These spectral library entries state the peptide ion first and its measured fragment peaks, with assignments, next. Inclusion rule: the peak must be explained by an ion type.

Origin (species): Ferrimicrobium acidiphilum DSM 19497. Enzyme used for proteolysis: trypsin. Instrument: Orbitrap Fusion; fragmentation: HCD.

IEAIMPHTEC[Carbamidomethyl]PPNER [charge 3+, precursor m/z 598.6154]
157.134(4) = int AI-CO
175.119(3) = y1
185.129(5) = int AI
201.087(2) = int EA
207.125(2) = int PH-CO
215.139(43) = a2
235.120(10) = int PH
243.134(40) = b2
296.161(2) = b3-H2O
306.659(2) = y5(2+)
314.172(19) = b3
316.170(2) = int AIM
336.168(1) = int PHT
366.160(1) = int MPH
399.262(2) = a4
427.255(2) = b4
445.213(2) = int EAIM
465.211(2) = int PHTE
515.258(3) = y4
561.245(8) = y9-H2O(2+)
570.251(29) = y9(2+)
595.283(1) = y5-NH3
609.772(23) = y10-H2O(2+)
612.312(18) = y5
618.777(99) = y10(2+)
625.244(3) = int PHTEC[Carbamidomethyl]
675.293(4) = y11-H2O(2+)
684.298(29) = y11(2+)
731.837(2) = y12-H2O(2+)
740.840(13) = y12(2+)
767.353(11) = y13-H2O(2+)
772.344(14) = y6
776.359(100) = y13(2+)
831.875(19) = y14-H2O(2+)
840.880(48) = y14(2+)
901.387(11) = y7
984.421(4) = y8-H2O
1002.434(28) = y8
1139.493(9) = y9
1218.529(1) = y10-H2O
1219.522(2) = y10-NH3
1236.544(38) = y10
1367.588(4) = y11
How sure: high